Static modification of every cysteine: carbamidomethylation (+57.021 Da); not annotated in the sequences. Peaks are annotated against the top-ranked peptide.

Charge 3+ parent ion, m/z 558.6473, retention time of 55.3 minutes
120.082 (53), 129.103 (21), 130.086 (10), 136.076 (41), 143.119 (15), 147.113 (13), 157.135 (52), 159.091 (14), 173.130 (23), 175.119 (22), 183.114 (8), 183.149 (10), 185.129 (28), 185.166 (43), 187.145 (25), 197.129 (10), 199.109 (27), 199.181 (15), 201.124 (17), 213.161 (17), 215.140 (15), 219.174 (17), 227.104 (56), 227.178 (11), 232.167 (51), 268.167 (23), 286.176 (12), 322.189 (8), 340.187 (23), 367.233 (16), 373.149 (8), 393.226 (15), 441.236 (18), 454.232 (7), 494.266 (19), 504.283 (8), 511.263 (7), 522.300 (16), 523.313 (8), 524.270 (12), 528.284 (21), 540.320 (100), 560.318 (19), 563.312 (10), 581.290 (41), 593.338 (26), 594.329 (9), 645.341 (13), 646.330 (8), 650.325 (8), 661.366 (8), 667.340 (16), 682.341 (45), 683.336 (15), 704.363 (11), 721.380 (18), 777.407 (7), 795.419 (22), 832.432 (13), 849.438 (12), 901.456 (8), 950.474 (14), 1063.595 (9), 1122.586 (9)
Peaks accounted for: no assignments
Putative IDs: unassigned

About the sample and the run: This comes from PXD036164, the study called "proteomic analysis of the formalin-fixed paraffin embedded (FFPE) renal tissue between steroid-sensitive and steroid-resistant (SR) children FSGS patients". The sample was prepared from Homo sapiens. Conditions of this sample: material: kidney biopsy, formalin-fixed paraffin-embedded; clinical group: focal segmental glomerulosclerosis (children). Proteolysis was carried out with trypsin. The mass spectrometer used was Q Exactive HF, with HCD as the fragmentation method.